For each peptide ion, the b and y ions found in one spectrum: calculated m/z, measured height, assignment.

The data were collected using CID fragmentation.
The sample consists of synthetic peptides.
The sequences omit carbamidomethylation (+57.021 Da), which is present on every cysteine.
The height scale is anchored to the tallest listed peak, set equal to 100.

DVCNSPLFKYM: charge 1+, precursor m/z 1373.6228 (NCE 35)
441.217	3	y3
489.176	1	b4
576.208	7	b5
588.285	5	y4
673.261	1	b6
701.369	3	y5
786.345	7	b7
798.422	38	y6
885.454	8	y7
933.413	30	b8
999.497	6	y8
1061.508	6	b9
1159.527	16	y9
1224.572	100	b10
1258.596	35	y10

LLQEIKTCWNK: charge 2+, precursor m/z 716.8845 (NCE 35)
227.175	5	b2
261.156	7	y2
355.234	12	b3
363.231	1	b6++
447.235	11	y3
475.250	2	y7++
484.277	29	b4
539.771	1	y8++
586.810	9	b9++
597.361	20	b5
603.800	61	y9++
607.266	18	y4
643.832	3	b10++
660.342	40	y10++
708.313	100	y5
725.456	1	b6
826.503	11	b7
836.408	77	y6
949.492	49	y7
986.534	11	b8
1078.535	44	y8
1172.613	14	b9
1206.594	19	y9
1286.656	12	b10
1319.678	1	y10

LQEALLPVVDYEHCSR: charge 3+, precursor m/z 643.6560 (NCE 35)
211.594	1	y3++
242.150	7	b2
262.151	1	y2
280.124	1	y4++
344.645	1	y5++
371.193	3	b3
422.182	1	y3
426.177	1	y6++
442.230	2	b4
483.690	1	y7++
533.225	1	y8++
555.314	2	b5
559.241	1	y4
582.759	1	y9++
631.285	21	y10++
668.398	2	b6
687.827	14	y11++
688.283	14	y5
744.369	15	y12++
754.393	1	b13++
765.451	1	b7
779.888	23	y13++
834.409	1	b14++
844.409	100	y14++
851.346	1	y6
864.519	1	b8
877.925	1	b15++
908.438	1	y15++
963.587	1	b9
966.373	1	y7
1065.442	1	y8
1078.614	1	b10
1261.563	2	y10
1370.720	1	b12
1374.647	1	y11

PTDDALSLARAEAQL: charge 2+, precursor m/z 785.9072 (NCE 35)
260.160	3	y2
314.135	7	b3
331.198	6	y3
379.711	1	y7++
429.162	21	b4
436.253	3	y8++
460.240	1	y4
500.199	12	b5
520.772	2	b10++
531.277	4	y5
556.291	7	b11++
571.830	1	y11++
613.283	17	b6
620.812	17	b12++
629.344	1	y12++
656.331	13	b13++
686.857	1	y13++
687.378	26	y6
700.315	6	b7
720.360	100	b14++
737.381	1	y14++
758.416	41	y7
813.399	5	b8
871.500	20	y8
884.436	7	b9
958.532	57	y9
1040.537	22	b10
1071.616	23	y10
1111.574	13	b11
1142.653	13	y11
1240.617	46	b12
1257.680	5	y12
1311.654	34	b13
1372.707	6	y13
1439.713	1	b14
1473.754	1	y14

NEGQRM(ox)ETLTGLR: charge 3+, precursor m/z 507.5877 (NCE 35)
173.116	1	y3++
175.119	4	y1
223.640	1	y4++
244.093	14	b2
280.182	1	y5++
288.203	3	y2
293.141	1	b5++
301.114	2	b3
330.706	1	y6++
345.224	10	y3
366.658	2	b6++
395.227	1	y7++
429.173	3	b4
431.180	5	b7++
446.272	22	y4
481.703	17	b8++
538.245	8	b9++
546.795	7	y9++
559.356	14	y5
585.274	2	b5
588.769	8	b10++
610.824	7	y10++
617.280	2	b11++
639.335	100	y11++
660.404	6	y6
673.822	2	b12++
703.856	6	y12++
732.309	1	b6
789.446	1	y7
861.352	1	b7
936.482	1	y8
962.400	1	b8
1075.484	1	b9

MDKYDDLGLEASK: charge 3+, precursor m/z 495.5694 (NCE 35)
147.113	1	y1
188.088	1	b3++
217.616	1	y4++
234.145	5	y2
247.075	2	b2
274.158	5	y5++
302.669	7	y6++
305.182	7	y3
359.211	13	y7++
375.170	2	b3
384.647	12	b6++
434.225	39	y4
441.189	32	b7++
469.700	14	b8++
474.238	3	y9++
526.242	9	b9++
547.309	16	y5
555.769	1	y10++
590.763	6	b10++
604.330	100	y6
619.817	9	y11++
626.282	1	b11++
653.260	3	b5
669.798	4	b12++
677.330	45	y12++
717.414	4	y7
768.287	18	b6
832.441	1	y8
881.371	8	b7
938.392	7	b8
1051.476	1	b9
1110.531	1	y10
1180.519	1	b10

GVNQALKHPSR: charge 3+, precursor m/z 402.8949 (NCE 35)
157.097	10	b2
175.119	2	y1
180.106	5	y3++
248.635	6	y4++
262.151	2	y2
271.140	2	b3
312.682	3	y5++
356.211	1	b7++
359.204	23	y3
369.224	4	y6++
404.743	1	y7++
424.741	5	b8++
468.772	10	y8++
470.236	1	b5
473.267	1	b9++
496.263	14	y4
525.794	100	y9++
575.328	1	y10++
583.320	1	b6
624.358	2	y5
711.415	1	b7
737.442	1	y6
808.479	1	y7
848.474	1	b8
945.526	1	b9

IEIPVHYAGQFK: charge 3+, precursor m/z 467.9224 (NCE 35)
147.113	1	y1
240.134	1	y4++
243.134	20	b2
294.181	1	y2
345.203	2	b6++
356.218	3	b3
357.184	1	y6++
422.240	1	y3
425.714	3	y7++
426.734	1	b7++
453.271	1	b4
475.248	1	y8++
479.261	1	y4
523.775	44	y9++
550.298	2	y5
552.339	1	b5
554.793	1	b10++
580.317	100	y10++
628.327	1	b11++
644.838	24	y11++
689.398	1	b6
713.362	2	y6
850.421	1	y7
852.461	1	b7
949.489	1	y8
1046.542	1	y9
1108.579	1	b10

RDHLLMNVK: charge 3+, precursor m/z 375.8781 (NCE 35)
147.113	5	y1
205.101	13	b3++
246.136	5	y4++
246.181	5	y2
261.643	30	b4++
272.135	9	b2
302.678	6	y5++
318.185	15	b5++
359.220	29	y6++
360.224	15	y3
383.705	3	b6++
409.194	100	b3
427.749	8	y7++
440.727	31	b7++
485.263	1	y8++
490.261	18	b8++
491.265	74	y4
522.278	25	b4
604.349	74	y5
635.362	5	b5
717.433	8	y6
766.403	1	b6
854.492	1	y7
880.446	2	b7

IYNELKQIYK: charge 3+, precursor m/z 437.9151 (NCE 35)
147.113	1	y1
276.163	1	y4++
277.155	4	b2
310.176	1	y2
340.211	1	y5++
381.213	1	b6++
391.198	1	b3
396.753	12	y6++
423.260	1	y3
445.243	1	b7++
501.785	1	b8++
518.295	35	y8++
520.240	2	b4
551.319	2	y4
583.316	1	b9++
599.827	100	y9++
633.324	1	b5
679.414	1	y5
761.419	1	b6
792.498	1	y6
889.478	1	b7
921.540	1	y7
1002.562	1	b8
1035.583	1	y8

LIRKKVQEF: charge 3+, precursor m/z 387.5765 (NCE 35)
166.086	29	y1
227.175	1	b2
256.189	1	b4++
295.129	1	y2
320.237	2	b5++
325.679	1	y5++
369.771	9	b6++
383.277	1	b3
423.187	1	y3
433.800	16	b7++
467.777	7	y7++
498.322	100	b8++
511.371	1	b4
522.256	1	y4
524.319	8	y8++
639.466	1	b5
650.351	1	y5
738.535	1	b6
778.446	1	y6
866.593	1	b7

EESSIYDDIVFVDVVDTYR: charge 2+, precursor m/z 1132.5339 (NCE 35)
338.182	1	y2
346.124	1	b3
433.157	1	b4
439.230	7	y3
546.241	3	b5
554.257	19	y4
557.282	1	y9++
653.325	13	y5
663.359	2	y11++
709.304	3	b6
752.394	15	y6
778.386	1	y13++
824.331	3	b7
867.421	83	y7
916.459	1	y15++
939.358	5	b8
966.489	34	y8
1003.491	4	y17++
1052.442	11	b9
1068.013	3	y18++
1113.557	100	y9
1151.510	7	b10
1212.626	54	y10
1298.579	5	b11
1325.710	9	y11
1397.647	10	b12
1440.737	9	y12
1512.674	3	b13
1555.764	13	y13
1611.742	2	b14
1710.811	3	b15
1718.827	19	y14
1825.838	2	b16
1831.911	1	y15
1918.943	1	y16
1926.885	1	b17

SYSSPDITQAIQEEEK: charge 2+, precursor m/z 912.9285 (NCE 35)
276.155	1	y2
338.135	1	b3
405.198	4	y3
425.167	2	b4
487.743	1	y8++
522.219	1	b5
534.241	11	y4
538.267	1	y9++
637.246	3	b6
652.322	1	y11++
662.299	32	y5
700.849	51	y12++
744.365	21	y13++
750.330	16	b7
775.383	22	y6
787.881	55	y14++
846.420	33	y7
851.378	6	b8
869.413	2	y15++
974.479	22	y8
979.437	7	b9
1050.474	9	b10
1075.527	100	y9
1163.558	16	b11
1188.611	15	y10
1291.616	9	b12
1303.638	4	y11
1400.690	78	y12
1420.659	5	b13
1487.722	5	y13
1549.702	4	b14
1574.754	3	y14
1678.744	4	b15

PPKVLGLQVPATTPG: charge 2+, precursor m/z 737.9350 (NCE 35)
274.140	5	y3
323.208	2	b3
353.237	4	b7++
375.187	1	y4
417.266	1	b8++
422.276	1	b4
446.225	1	y5
466.800	1	b9++
515.326	1	b10++
535.360	4	b5
543.277	36	y6
550.845	3	b11++
592.382	8	b6
601.369	7	b12++
640.882	1	y13++
642.346	5	y7
651.893	100	b13++
689.409	2	y14++
700.419	2	b14++
705.466	14	b7
770.404	1	y8
833.524	10	b8
883.488	1	y9
932.593	67	b9
940.510	1	y10
1029.646	1	b10
1053.594	1	y11
1100.683	9	b11
1152.662	1	y12
1201.730	12	b12
1280.757	1	y13
1302.778	34	b13
1377.810	1	y14